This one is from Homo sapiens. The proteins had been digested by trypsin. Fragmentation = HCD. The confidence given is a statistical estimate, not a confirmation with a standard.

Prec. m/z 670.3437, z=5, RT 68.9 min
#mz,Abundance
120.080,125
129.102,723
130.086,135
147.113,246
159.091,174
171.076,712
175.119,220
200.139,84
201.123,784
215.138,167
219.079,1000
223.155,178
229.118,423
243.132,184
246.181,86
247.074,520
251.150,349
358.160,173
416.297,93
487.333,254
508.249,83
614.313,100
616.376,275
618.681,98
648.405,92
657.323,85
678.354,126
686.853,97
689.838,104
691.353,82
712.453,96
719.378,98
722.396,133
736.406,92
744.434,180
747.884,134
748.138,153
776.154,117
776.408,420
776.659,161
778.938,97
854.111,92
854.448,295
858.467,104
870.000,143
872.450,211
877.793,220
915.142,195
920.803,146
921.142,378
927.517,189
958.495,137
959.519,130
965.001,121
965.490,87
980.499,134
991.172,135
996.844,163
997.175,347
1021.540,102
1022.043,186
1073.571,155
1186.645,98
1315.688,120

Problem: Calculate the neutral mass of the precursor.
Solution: 3346.682 Da, from (m/z − 1.00728) × 5.

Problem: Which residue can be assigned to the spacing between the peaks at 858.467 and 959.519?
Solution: The spacing of 101.052 matches threonine (T), whose residue mass is 101.048.

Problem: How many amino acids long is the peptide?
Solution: Residues: 28.

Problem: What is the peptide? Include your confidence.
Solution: DMIDLEANFEKIENELKEINTNQEALKR
Conf.: 0.99
Competing matches: none

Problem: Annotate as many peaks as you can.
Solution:
175.119,y1+
416.297,y3+
487.333,y4+
616.376,y5+
744.434,y6+
858.467,y7+
959.519,y8+
1073.571,y9+
1186.645,y10+
1315.688,y11+
722.396,y12++
778.938,y13++
965.001,y16++
1021.540,y17++
854.111,y21+++
877.793,y22+++
920.803,y23+++
958.495,y24+++
996.844,y25+++
247.074,b2+
200.139,y3-NH3++
219.079,a2+
358.160,int. DLE
120.080,imm. F
921.142,y23+++ 13C
997.175,y25+++ 13C
1022.043,y17++ 13C

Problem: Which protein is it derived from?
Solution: V-type proton ATPase 116 kDa subunit a 1 (ATP6V0A1, Q93050), residues 93 to 120.